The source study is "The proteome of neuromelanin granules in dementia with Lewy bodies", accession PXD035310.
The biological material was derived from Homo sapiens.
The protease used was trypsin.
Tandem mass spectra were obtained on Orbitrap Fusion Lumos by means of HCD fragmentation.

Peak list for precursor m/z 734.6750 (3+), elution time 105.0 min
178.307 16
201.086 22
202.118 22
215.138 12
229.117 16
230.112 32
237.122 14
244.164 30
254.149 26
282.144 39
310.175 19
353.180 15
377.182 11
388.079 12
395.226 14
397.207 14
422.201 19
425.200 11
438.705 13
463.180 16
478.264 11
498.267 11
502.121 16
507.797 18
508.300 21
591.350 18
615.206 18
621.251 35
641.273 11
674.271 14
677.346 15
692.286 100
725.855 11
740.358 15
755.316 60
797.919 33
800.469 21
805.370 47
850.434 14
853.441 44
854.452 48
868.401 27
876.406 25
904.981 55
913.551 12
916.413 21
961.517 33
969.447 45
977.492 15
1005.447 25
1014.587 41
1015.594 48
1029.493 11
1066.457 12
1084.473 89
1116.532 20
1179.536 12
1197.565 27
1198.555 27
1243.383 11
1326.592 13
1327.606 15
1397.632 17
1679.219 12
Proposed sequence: [Carbamidomethyl]-TAFDEAIAELDTLNEDSYK (uncertain, 60%)
Measured neutral mass: 2201.003 Da
Annotation: 692.286 (b6); 1084.473 (y9); 755.316 (y6); 805.370 (b7); 969.447 (y8); 621.251 (b5); 230.112 (b2); 868.401 (y7); 1197.565 (y10); 876.406 (b8); 1005.447 (b9); 202.118 (a2); 201.086 (int EA); 310.175 (y2); 1397.632 (y12); 463.180 (int AFDE); 229.117 (int LD); 1327.606 (y11 isotope); 397.207 (y3); 674.271 (b6-H2O); 1326.592 (y11); 1066.457 (y9-H2O); 215.138 (int TL); 641.273 (y5); 377.182 (b3)